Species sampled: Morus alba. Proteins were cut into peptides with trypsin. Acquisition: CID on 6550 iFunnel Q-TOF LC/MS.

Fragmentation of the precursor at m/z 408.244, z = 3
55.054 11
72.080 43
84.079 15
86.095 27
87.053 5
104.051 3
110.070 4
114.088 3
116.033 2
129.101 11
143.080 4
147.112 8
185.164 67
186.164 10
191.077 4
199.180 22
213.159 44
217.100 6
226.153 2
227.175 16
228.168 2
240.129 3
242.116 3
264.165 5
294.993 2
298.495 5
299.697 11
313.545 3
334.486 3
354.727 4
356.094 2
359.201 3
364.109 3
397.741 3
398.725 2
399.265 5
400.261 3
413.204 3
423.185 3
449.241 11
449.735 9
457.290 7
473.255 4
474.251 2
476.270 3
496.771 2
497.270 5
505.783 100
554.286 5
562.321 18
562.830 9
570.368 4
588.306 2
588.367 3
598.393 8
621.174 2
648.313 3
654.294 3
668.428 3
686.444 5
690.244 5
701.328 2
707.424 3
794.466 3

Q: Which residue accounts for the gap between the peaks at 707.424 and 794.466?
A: Subtraction gives 87.042, which matches the residue mass of serine (S) (87.032).

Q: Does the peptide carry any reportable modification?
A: None to report.

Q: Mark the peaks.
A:
  147.112 y(1)
  400.261 y(3)
  457.290 y(4)
  570.368 y(5)
  707.424 y(6)
  794.466 y(7)
  397.741 y(7)++
  449.241 y(8)++
  505.783 y(9)++
  562.321 y(10)++
  213.159 b(2)
  129.101 y(1)-H2O
  226.153 y(2)-H2O
  496.771 y(9)-H2O++
  497.270 y(9)-NH3++
  185.164 a(2)
  199.180 IL-CO internal
  217.100 LC internal
  227.175 IL internal
  72.080 imm V
  84.079 imm K-NH3
  86.095 imm L/I
  110.070 imm H

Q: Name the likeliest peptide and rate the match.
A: VILCSHLGRPK
Conf.: very high, 99%

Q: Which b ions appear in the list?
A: b2.

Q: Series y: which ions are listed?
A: y1, y3, y4, y5, y6, y7, y8, y9 and y10.

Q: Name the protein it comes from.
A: Phosphoglycerate kinase (L484_003013, W9QWX1, Morus notabilis), residues 59 to 69.

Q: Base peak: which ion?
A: The signal at m/z 505.783 corresponds to y(9)++, namely the last 9 residues (LCSHLGRPK), charge 2+.